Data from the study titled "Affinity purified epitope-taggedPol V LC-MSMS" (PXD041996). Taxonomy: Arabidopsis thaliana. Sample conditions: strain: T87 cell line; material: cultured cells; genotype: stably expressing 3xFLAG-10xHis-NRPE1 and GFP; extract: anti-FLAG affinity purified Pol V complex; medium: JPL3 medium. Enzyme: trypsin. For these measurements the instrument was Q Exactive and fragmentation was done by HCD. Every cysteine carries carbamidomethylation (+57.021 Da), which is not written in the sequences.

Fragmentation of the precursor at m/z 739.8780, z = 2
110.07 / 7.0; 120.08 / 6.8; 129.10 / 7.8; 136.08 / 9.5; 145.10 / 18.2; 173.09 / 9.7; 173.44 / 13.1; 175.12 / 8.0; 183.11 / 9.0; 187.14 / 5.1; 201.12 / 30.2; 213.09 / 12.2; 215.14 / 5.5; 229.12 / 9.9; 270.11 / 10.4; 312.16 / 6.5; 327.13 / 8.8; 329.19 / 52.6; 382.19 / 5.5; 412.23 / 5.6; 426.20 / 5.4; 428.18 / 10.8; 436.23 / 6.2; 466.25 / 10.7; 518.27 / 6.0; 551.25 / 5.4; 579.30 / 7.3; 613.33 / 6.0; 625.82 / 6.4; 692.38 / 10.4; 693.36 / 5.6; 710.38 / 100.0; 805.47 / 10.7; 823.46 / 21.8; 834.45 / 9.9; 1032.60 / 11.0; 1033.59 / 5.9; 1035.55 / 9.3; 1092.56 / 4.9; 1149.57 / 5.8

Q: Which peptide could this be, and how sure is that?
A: EVTGGPDIPFHPGR
Confidence: secure, 99%

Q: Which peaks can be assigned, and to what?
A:
- 710.38: y6
- 329.19: y3
- 201.12: a2
- 823.46: y7
- 213.09: internal PD
- 466.25: y4
- 270.11: internal GPD
- 229.12: b2
- 1035.55: y9
- 327.13: internal GGPD
- 175.12: y1
- 110.07: immonium H
- 120.08: immonium F
- 312.16: b3-H2O
- 625.82: y12++
- 613.33: y5
- 518.27: y9++
- 1149.57: y11
- 382.19: internal PFH
- 426.20: b5-H2O
- 1092.56: y10